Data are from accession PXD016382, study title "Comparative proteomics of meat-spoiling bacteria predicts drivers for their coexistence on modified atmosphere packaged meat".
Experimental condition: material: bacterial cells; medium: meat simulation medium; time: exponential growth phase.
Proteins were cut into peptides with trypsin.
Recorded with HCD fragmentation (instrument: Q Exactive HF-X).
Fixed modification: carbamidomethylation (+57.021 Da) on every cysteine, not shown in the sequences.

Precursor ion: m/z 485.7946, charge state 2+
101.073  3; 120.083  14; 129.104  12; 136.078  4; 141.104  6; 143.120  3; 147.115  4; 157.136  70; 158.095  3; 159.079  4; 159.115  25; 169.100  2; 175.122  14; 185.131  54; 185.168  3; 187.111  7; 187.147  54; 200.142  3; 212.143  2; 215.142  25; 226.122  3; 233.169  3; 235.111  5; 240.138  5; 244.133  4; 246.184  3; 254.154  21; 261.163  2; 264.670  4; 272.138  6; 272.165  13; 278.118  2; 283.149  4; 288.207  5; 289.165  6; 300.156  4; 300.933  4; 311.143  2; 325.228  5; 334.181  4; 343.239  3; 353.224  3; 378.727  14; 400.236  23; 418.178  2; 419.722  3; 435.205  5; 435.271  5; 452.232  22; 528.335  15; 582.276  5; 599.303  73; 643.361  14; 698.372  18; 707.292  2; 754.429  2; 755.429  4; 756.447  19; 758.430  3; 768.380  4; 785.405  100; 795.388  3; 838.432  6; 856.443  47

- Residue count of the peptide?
  It contains 9 residues.

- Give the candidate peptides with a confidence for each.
  TLLDKPAGR (0.99)

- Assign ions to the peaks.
  175.122 = y1, 400.236 = y4, 528.335 = y5, 264.670 = y5^2, 643.361 = y6, 756.447 = y7, 378.727 = y7^2, 435.271 = y8^2, 215.142 = b2, 158.095 = y1-NH3, 187.147 = a2, 226.122 = int(PAG)

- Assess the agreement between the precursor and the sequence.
  The mass error is +14.3 ppm, as the calculated m/z is 485.7876.

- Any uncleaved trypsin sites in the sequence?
  It has none.

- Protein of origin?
  Hypoxanthine phosphoribosyltransferase (hpt, A0A1D2L0M0, Brochothrix thermosphacta), residues 126 to 134.